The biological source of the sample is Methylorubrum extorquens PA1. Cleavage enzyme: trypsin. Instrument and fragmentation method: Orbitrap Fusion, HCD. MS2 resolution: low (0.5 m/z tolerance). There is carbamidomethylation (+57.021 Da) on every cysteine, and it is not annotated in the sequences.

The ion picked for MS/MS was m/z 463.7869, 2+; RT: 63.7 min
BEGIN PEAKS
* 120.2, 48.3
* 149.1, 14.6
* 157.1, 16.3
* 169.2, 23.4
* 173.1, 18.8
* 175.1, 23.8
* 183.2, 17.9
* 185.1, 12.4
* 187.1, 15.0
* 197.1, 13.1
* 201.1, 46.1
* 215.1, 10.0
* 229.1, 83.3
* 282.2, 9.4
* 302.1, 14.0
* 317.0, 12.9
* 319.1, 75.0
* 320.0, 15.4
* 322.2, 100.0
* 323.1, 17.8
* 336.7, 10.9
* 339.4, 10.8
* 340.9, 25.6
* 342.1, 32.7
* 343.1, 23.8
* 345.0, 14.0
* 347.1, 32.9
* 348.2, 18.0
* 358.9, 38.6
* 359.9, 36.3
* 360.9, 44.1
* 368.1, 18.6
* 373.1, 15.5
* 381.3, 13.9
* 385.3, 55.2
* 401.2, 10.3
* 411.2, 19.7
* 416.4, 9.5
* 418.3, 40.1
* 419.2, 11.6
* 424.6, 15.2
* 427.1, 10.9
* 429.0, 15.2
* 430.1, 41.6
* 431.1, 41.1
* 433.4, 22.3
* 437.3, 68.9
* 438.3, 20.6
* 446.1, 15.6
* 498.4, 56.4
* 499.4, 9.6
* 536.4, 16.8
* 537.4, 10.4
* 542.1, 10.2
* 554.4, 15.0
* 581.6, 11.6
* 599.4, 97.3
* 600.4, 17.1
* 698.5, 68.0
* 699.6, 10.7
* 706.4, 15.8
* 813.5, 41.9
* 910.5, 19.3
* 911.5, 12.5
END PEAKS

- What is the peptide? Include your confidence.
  {"IDVTLPLR": "99%"}

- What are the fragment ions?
  175.1 is y1; 385.3 is y3; 498.4 is y4; 599.4 is y5; 698.5 is y6; 813.5 is y7; 229.1 is b2; 157.1 is y1-H2O; 411.2 is b4-H2O; 201.1 is a2; 401.2 is a4; 499.4 is y4 iso1; 600.4 is y5 iso1; 699.6 is y6 iso1

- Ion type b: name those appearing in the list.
  b2.

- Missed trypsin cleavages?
  None were missed.